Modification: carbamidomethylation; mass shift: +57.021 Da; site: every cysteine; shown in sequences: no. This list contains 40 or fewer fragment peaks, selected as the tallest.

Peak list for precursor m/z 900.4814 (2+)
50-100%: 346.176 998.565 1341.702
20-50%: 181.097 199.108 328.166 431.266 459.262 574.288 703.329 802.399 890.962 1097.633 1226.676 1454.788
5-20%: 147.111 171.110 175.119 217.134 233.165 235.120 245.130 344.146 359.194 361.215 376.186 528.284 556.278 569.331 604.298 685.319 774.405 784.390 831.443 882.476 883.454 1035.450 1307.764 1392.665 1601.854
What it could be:
#1 PTFIDEVVPVNVESVR (confidence 99%)
Modifications: none; Mass error: +1.0 ppm; Matched intensity: 83%; Bond coverage: 7 of 15; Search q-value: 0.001; Residues the ladder does not order: P1-T2, V8-V15
Explained peaks: 175.119 y1; 998.565 y9; 1097.633 y10; 1226.676 y11; 1341.702 y12; 1454.788 y13; 1601.854 y14; 199.108 b2; 346.176 b3; 459.262 b4; 574.288 b5; 703.329 b6; 802.399 b7; 882.476 y8-NH3; 181.097 b2-H2O; 328.166 b3-H2O; 556.278 b5-H2O; 685.319 b6-H2O; 784.390 b7-H2O; 883.454 b8-H2O; 171.110 a2; 431.266 a4; 774.405 a7; 344.146 internal DEV; 376.186 internal FID

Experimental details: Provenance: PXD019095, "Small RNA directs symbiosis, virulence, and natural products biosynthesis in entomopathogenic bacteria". Sample source (organism): Photorhabdus laumondii. Digestion of the proteins employed trypsin. These spectra were measured on Q Exactive.